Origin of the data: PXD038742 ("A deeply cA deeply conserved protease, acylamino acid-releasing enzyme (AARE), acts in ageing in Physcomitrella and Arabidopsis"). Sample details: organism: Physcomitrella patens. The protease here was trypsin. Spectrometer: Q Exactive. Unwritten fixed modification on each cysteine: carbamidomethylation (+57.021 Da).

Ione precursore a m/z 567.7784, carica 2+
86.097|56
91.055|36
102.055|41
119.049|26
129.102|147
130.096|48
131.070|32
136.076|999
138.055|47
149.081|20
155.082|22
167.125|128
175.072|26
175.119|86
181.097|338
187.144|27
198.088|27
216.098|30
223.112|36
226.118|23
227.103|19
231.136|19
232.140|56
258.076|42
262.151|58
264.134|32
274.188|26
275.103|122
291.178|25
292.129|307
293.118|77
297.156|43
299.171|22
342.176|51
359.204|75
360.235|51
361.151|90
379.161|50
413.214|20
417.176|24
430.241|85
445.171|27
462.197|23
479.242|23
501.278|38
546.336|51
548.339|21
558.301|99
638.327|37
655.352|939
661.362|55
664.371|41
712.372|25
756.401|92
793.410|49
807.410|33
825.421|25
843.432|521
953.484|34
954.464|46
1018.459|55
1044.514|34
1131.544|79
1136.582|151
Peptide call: YQSTPGAAPSR [near certain]
PTMs: none | Elemental formula: C48H75N15O17 | Explained intensity: 66% | Bonds covered: 9 of 10 | Order not fixed by the main ion series: Y1-Q2
Ions assigned: 175.119 is y1+ +R; 262.151 is y2+ +S; 359.204 is y3+ +P; 430.241 is y4+ +A; 501.278 is y5+ +A; 558.301 is y6+ +G; 655.352 is y7+ +P; 756.401 is y8+ +T; 843.432 is y9+ +S; 292.129 is b2+ +YQ; 379.161 is b3+ +S; 342.176 is y3-NH3+; 413.214 is y4-NH3+; 638.327 is y7-NH3+; 825.421 is y9-H2O+; 953.484 is y10-H2O+; 954.464 is y10-NH3+; 275.103 is b2-NH3+; 361.151 is b3-H2O+; 462.197 is b4-H2O+; 264.134 is a2+; 155.082 is internal-PG; 198.088 is internal-QS-H2O; 216.098 is internal-QS; 226.118 is internal-PGA; 297.156 is internal-PGAA; 136.076 is imm. Y